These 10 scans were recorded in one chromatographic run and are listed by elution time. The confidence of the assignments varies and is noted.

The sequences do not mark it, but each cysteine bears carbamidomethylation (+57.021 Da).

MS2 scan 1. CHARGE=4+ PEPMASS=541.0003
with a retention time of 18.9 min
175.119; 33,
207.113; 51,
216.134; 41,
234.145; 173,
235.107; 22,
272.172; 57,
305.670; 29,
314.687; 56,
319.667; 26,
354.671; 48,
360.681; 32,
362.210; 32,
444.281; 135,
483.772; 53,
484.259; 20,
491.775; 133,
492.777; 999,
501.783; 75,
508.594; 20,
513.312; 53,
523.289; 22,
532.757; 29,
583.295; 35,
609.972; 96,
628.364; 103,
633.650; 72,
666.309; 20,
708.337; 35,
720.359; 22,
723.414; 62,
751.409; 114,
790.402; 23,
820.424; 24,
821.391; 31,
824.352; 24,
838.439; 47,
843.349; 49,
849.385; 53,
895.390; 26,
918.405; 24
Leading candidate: GPTPS[Phospho]PVNEQSSAFVHSSPR - 0.55; alternatively GPT[Phospho]PSPVNEQSSAFVHSSPR - 0.25
These differ only in where the modification sits.
Annotated peaks, taking the likeliest candidate: 272.172: y2+, 583.295: y5+, 175.119: y1+, 821.391: y15++, 666.309: y12++

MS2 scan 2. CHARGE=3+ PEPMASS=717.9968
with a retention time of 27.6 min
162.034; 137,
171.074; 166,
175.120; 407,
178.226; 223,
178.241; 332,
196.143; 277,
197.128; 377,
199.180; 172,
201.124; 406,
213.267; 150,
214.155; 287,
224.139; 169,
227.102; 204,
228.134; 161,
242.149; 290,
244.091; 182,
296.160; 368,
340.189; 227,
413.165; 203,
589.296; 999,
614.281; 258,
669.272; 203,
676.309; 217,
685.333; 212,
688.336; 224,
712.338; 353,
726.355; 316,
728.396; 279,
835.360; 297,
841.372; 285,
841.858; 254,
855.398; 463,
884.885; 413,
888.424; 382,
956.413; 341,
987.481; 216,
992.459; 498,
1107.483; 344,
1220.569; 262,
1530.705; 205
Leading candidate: QLAASSQDMIDHEHPESTR - 0.99
Monoisotopic mass: 2150.9651 Da; Error: +1.6 ppm; Protein match: Spectrin beta chain (Sptbn2, Q68FG2); Order taken from the database: Q1-L2, S6-D8, P15-T18
Annotated peaks: 589.296: y5+, 992.459: y8+, 855.398: y7+, 884.885: y15++, 175.120: y1+, 296.160: b3-NH3+, 1107.483: y9+, 726.355: y6+, 242.149: b2+, 214.155: a2+, 841.372: y14++, 1220.569: y10+, 676.309: y11++, 227.102: internal-PE, 224.139: b2-H2O+

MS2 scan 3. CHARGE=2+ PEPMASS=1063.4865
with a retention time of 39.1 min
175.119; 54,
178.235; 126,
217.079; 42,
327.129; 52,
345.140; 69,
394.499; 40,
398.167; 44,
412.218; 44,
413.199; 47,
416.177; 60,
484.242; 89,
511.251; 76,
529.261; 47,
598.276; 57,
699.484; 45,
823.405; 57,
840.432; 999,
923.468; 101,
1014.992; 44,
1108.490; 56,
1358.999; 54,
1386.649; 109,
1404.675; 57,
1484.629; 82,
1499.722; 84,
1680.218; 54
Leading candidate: AGTDALLSTSTST[Phospho]PPQQNTR - 0.70; alternatively AGTDALLSTSTS[Phospho]TPPQQNTR - 0.05
These differ only in where the modification sits.
Annotated peaks, taking the likeliest candidate: 840.432: y7+, 1386.649: y13-H3PO4+, 923.468: y8-H3PO4+, 1484.629: y13+, 511.251: b6-H2O+, 345.140: b4+, 416.177: b5+, 823.405: y7-NH3+, 175.119: y1+, 327.129: b4-H2O+, 529.261: b6+, 398.167: b5-H2O+, 217.079: internal-TD

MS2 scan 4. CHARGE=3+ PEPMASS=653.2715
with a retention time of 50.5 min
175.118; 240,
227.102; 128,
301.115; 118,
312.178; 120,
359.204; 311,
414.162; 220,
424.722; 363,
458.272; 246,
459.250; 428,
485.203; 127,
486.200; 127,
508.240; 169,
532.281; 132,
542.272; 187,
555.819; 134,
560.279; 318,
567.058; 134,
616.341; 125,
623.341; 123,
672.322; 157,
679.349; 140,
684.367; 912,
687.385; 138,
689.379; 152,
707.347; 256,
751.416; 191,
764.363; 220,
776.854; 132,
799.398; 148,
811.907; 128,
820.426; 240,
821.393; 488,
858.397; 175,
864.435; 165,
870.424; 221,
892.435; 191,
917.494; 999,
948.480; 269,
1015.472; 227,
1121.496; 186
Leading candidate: GSYS[Phospho]FDDHVADPEVPSR - 0.95
Monoisotopic mass: 1956.7891 Da; Error: +1.8 ppm; Protein match: Transcription factor HIVEP3 (Hivep3, A2A884); Order taken from the database: G1-V9, P12-E13, P15-S16
Annotated peaks: 684.367: y6+, 359.204: y3+, 458.272: y4+, 175.118: y1+, 870.424: y8+, 858.397: y15-H3PO4++, 799.398: y7+, 776.854: y14-H3PO4++

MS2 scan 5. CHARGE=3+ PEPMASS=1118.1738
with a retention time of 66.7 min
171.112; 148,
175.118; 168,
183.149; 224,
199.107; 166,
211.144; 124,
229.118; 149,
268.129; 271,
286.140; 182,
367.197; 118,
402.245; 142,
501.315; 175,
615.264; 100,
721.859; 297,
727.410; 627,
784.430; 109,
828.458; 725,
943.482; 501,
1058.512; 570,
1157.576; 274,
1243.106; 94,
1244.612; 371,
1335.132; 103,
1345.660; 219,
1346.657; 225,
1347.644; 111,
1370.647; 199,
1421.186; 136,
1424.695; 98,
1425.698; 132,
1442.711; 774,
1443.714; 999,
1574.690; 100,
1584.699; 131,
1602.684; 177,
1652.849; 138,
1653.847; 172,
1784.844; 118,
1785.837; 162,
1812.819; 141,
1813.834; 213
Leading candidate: LDGETAS[Phospho]DSESRAETAPLPTSVDDTPEVLNR - 0.30; alternatively LDGETASDS[Phospho]ESRAETAPLPTSVDDTPEVLNR - 0.20; alternatively LDGETASDSES[Phospho]RAETAPLPTSVDDTPEVLNR - 0.20; alternatively LDGET[Phospho]ASDSESRAETAPLPTSVDDTPEVLNR - 0.15
These differ only in where the modification sits.
Annotated peaks, taking the likeliest candidate: 1443.714: y13+ M+1, 1442.711: y13+, 828.458: y7+, 727.410: y6+, 1058.512: y9+, 943.482: y8+, 1244.612: y11+, 721.859: y13++, 1157.576: y10+, 268.129: b3-H2O+, 1346.657: y12+ M+1, 183.149: internal-PL-CO, 1345.660: y12+, 1813.834: b18-H3PO4+ M+1, 286.140: b3+, 1602.684: b16-H3PO4+, 501.315: y4+, 1653.847: y15+ M+1, 175.118: y1+, 199.107: internal-PT, 229.118: b2+, 171.112: internal-PT-CO, 402.245: y3+, 1812.819: b18-H3PO4+, 1652.849: y15+, 1425.698: y13-NH3+, 211.144: internal-PL, 615.264: internal-PTSVDD, 1424.695: y13-H2O+

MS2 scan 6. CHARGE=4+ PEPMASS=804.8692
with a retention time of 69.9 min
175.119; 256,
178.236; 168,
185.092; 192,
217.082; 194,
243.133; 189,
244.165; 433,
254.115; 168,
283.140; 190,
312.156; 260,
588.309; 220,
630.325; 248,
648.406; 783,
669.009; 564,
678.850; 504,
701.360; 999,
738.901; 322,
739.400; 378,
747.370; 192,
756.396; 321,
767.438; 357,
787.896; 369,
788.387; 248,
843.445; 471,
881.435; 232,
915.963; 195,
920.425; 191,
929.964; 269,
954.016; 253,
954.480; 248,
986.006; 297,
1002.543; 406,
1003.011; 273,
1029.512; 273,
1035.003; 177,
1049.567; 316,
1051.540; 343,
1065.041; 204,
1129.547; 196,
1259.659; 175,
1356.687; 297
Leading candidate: ESLEPSSMEASPEMHPPTRLS[Phospho]PQQAFPR - 0.80; alternatively ESLEPSSMEASPEMHPPT[Phospho]RLSPQQAFPR - 0.10
These differ only in where the modification sits.
Protein match: Brain-enriched guanylate kinase-associated protein (Begain, Q68EF6)
Annotated peaks, taking the likeliest candidate: 843.445: y7+, 739.400: y13-H3PO4++ M+1, 787.896: y13++, 738.901: y13-H3PO4++, 986.006: y17-H3PO4++, 1029.512: y18-H3PO4++, 312.156: b3-H2O+, 175.119: y1+, 1065.041: y19-H3PO4++, 217.082: b2+

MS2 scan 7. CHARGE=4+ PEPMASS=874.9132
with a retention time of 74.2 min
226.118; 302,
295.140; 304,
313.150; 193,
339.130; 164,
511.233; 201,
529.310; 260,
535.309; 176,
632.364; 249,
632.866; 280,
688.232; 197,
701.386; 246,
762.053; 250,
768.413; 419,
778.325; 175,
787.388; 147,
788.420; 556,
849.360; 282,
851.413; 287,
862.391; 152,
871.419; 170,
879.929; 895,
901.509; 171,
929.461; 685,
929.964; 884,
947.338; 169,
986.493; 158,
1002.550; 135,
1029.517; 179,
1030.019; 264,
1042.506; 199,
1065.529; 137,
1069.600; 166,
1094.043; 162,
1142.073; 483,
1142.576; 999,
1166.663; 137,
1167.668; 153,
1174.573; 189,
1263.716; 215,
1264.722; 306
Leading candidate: [Gln->pyro-Glu]-QSGT[Phospho]PPGMGAPGIPGASIVGGAGGREPSTTSGGGQLNR - 0.65; alternatively [Gln->pyro-Glu]-QS[Phospho]GTPPGMGAPGIPGASIVGGAGGREPSTTSGGGQLNR - 0.25
These differ only in where the modification sits.
Protein match: RAB11-binding protein RELCH (Relch, Q148V7)
Annotated peaks, taking the likeliest candidate: 1142.576: y25++ M+1, 879.929: y19++, 929.964: y20++ M+1, 929.461: y20++, 1142.073: y25++, 226.118: internal-GAP, 851.413: y18++, 849.360: b10-H3PO4+, 1030.019: y22++ M+1, 511.233: internal-PPGMGA, 688.232: b7+, 313.150: internal-PGAS, 1174.573: y12+, 1029.517: y22++, 778.325: b9-H3PO4+, 871.419: y19-NH3++, 947.338: b10+, 339.130: b4-H3PO4+, 787.388: y16++

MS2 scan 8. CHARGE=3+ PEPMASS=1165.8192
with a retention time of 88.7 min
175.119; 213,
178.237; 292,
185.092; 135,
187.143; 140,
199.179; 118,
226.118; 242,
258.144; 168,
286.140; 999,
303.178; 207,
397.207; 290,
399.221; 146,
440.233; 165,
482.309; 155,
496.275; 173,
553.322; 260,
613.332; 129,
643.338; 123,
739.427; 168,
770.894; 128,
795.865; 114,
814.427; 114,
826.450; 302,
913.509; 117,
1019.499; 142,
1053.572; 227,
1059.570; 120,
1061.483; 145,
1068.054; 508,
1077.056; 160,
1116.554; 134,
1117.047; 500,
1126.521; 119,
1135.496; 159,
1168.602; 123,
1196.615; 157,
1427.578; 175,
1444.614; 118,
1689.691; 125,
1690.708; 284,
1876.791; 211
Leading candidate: DGLLLDEDEEEEEAAES[Phospho]EEDDNLSSVLHQR - 0.90
Monoisotopic mass: 3494.4370 Da; Error: -0.3 ppm; Order taken from the database: G2-L3, L5-D20, N22-L23, S25-V26
Annotated peaks: 286.140: b3+, 826.450: y7+, 1690.708: y29++, 553.322: y4+, 1053.572: y9+, 175.119: y1+, 303.178: y2+, 258.144: a3+, 739.427: y6+, 440.233: y3+, 399.221: b4+, 1168.602: y10+

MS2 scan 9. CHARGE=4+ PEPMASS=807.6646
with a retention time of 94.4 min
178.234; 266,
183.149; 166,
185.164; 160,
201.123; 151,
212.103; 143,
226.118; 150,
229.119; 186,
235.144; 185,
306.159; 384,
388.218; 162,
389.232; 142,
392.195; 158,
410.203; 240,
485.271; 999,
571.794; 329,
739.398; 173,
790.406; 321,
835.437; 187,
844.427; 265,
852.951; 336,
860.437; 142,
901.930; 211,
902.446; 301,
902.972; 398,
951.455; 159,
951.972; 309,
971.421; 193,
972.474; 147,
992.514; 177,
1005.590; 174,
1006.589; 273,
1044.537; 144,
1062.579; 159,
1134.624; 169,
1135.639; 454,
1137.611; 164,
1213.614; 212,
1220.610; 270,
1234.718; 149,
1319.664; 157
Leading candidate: KTPESFLGPNAALVDLDSLVSRPGPT[Phospho]PPGSK - 0.60; alternatively KTPESFLGPNAALVDLDSLVS[Phospho]RPGPTPPGSK - 0.20; alternatively KTPESFLGPNAALVDLDS[Phospho]LVSRPGPTPPGSK - 0.10
These differ only in where the modification sits.
Protein match: Epsin-1 (Epn1, Q80VP1)
Annotated peaks, taking the likeliest candidate: 485.271: y5+, 852.951: y17-H3PO4++, 571.794: b11++, 844.427: y16++, 1213.614: b12+, 901.930: y17++, 388.218: y4+, 951.455: y18++, 1062.579: y11-H3PO4+, 860.437: b8+

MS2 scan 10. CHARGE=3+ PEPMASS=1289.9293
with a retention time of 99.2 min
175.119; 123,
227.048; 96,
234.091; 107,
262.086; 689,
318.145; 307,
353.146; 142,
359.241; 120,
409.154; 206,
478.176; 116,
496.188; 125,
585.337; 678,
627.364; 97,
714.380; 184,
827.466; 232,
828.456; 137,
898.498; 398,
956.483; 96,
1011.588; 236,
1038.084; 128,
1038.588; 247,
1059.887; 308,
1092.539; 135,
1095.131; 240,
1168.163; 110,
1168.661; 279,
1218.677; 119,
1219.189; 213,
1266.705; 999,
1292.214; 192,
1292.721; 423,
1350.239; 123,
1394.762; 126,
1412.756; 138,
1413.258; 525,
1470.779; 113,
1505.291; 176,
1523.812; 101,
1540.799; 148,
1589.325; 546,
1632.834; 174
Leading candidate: TCFSPAS[Phospho]DGS[Phospho]DFTFLRPLSVQQPSALALEPEALR - 0.70; alternatively TCFS[Phospho]PASDGS[Phospho]DFTFLRPLSVQQPSALALEPEALR - 0.25
These differ only in where the modification sits.
Protein match: Protocadherin gamma-C5 (Pcdhgc5, Q91XW9)
Annotated peaks, taking the likeliest candidate: 1266.705: y12+, 262.086: b2+, 585.337: y5+, 1292.721: y23++ M+1, 898.498: y8+, 1168.661: y21++ M+1, 1038.588: y19++ M+1, 1011.588: y9+, 827.466: y7+, 1219.189: y22++ M+1, 409.154: b3+, 1292.214: y23++, 714.380: y6+, 1412.756: y26-H3PO4++, 1038.084: y19++, 1394.762: y13+, 496.188: b4+, 175.119: y1+, 359.241: y3+, 1218.677: y22++, 478.176: b4-H2O+, 1168.163: y21++, 234.091: a2+

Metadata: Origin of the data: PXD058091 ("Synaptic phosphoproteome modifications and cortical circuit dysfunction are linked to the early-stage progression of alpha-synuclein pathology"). The specimen is from Mus musculus. Proteolysis was carried out with trypsin. Acquisition: HCD on Orbitrap Fusion Lumos.